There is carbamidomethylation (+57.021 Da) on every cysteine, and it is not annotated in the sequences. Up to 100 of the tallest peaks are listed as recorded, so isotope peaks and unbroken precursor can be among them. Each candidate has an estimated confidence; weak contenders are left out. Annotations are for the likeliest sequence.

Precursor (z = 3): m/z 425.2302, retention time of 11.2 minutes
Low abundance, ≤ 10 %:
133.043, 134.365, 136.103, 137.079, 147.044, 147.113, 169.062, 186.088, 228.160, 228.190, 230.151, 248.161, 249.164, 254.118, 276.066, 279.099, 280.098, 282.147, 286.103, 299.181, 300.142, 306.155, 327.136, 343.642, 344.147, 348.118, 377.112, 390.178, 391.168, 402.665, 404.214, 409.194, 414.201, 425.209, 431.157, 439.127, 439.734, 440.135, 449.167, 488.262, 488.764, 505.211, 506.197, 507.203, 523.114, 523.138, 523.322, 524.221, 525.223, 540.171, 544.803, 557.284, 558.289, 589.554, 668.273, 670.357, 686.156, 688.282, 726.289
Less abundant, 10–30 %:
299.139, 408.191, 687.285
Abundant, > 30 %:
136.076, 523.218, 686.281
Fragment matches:
- y5+, 557.284
- y6+, 670.357
- y7++, 404.214
- y8++, 439.734
- y9++, 488.262
- y10++, 544.803
- b2+, 186.088
- b2-NH3+, 169.062
- b3-NH3+, 282.147
- y9++ iso1, 488.764
- y5+ iso1, 558.289
Proposed peptide: GQIPAHLHGSTR
How sure: leaning

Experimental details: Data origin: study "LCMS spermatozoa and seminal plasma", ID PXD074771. Source organism: Equus caballus. Recorded for this sample: material: spermatozoa (semen pellet). The enzyme used for digestion was trypsin. Instrument: Q Exactive HF; fragmentation: HCD.